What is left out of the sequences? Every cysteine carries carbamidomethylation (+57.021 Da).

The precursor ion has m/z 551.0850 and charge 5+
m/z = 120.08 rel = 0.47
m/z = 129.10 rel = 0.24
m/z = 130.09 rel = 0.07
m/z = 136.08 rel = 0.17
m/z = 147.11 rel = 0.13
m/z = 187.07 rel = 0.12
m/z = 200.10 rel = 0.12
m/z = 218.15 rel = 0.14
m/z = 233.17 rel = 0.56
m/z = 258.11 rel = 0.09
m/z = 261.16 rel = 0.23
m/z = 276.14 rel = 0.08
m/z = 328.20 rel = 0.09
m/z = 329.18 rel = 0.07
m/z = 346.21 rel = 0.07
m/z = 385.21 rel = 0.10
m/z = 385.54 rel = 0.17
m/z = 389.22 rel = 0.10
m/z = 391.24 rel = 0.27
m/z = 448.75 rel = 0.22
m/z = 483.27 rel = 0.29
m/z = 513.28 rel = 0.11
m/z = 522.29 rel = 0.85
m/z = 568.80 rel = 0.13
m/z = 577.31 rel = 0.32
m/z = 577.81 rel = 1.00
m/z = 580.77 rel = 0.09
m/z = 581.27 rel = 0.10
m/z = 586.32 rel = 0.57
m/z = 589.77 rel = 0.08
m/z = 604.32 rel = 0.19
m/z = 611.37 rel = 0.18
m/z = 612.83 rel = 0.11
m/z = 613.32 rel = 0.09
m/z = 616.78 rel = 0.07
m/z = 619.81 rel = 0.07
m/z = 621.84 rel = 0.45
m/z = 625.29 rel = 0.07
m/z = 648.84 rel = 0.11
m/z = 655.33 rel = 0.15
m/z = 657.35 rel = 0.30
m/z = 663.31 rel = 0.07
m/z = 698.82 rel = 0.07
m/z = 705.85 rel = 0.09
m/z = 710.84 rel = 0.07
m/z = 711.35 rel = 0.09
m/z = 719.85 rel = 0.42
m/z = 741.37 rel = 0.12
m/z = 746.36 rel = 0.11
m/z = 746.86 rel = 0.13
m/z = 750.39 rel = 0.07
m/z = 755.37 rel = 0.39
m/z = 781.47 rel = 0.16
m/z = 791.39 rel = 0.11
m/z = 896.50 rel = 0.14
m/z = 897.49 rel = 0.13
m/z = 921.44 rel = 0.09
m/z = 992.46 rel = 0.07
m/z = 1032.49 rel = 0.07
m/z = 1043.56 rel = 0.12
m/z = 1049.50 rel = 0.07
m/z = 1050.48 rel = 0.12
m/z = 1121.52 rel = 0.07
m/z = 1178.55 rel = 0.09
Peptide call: LFQEKKEEGYGEAAQFDGLKHQAK
Probability: 99%
PTMs: none; Elemental formula: C123H187N33O39; Calculated mass: 2750.3664 Da; Error: +8.1 ppm; Matched intensity: 80%; Bond coverage: 15 of 23; Source protein: Protein-arginine deiminase type-1 (PADI1, Q9ULC6); Order taken from the database: L1-F2, E4-Y10, G18-L19
Labelled peaks:
- y10-NH3 2+, 577.81
- y9 2+, 522.29
- y10 2+, 586.32
- a2, 233.17
- immonium F, 120.08
- y11 2+, 621.84
- b12 2+, 719.85
- b13 2+, 755.37
- y10-H2O 2+, 577.31
- y12 2+, 657.35
- y4, 483.27
- y7 2+, 391.24
- y1-H2O, 129.10
- b2, 261.16
- y8 2+, 448.75
- y5, 611.37
- immonium Y, 136.08
- y7, 781.47
- b11 2+, 655.33
- y8, 896.50
- y2, 218.15
- b13-H2O 2+ isotope, 746.86
- y1, 147.11
- int(AQ), 200.10
- y9, 1043.56
- int(EG), 187.07
- b13-H2O 2+, 746.36
- y12-NH3 2+, 648.84
- y11-H2O 2+, 612.83
- b3, 389.22
- b12-H2O 2+ isotope, 711.35
- y3-H2O, 328.20
- int(QE), 258.11
- y11-NH3 2+, 613.32
- int(FQ), 276.14
- y14 2+, 750.39
- y3, 346.21
- b12-H2O 2+, 710.84
- y3-NH3, 329.18
- y1-NH3, 130.09

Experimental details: The sample was sourced from Homo sapiens. Peptides were generated by digestion with trypsin. The fragments were produced by HCD.